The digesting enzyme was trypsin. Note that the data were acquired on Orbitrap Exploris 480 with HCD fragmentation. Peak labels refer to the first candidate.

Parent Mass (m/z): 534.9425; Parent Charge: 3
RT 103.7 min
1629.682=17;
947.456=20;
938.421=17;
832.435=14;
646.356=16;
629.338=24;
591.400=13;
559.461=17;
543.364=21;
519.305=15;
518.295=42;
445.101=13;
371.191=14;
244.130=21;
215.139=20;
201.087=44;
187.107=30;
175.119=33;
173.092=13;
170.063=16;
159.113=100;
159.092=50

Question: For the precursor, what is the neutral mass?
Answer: 1601.806 Da [(m/z − 1.00728) × 3].

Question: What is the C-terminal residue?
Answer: Arginine (R).

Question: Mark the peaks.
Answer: 159.09 = imm W | 159.11 = a2 | 173.09 = int(AE-28) | 175.12 = y1 | 187.11 = b2 | 201.09 = int(AE) | 215.14 = int(TL) | 244.13 = b3 | 518.30 = y4 | 646.36 = y5 | 832.44 = y6 | 947.46 = y7

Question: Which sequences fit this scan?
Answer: SVGVAEIDWQTLER (99%)

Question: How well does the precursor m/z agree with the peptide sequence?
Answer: The mass error is +0.5 ppm, as the calculated m/z is 534.9423.

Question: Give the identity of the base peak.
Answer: Assignment for m/z 159.113: a2, i.e. the first 2 residues (SV), charge 1+, minus CO.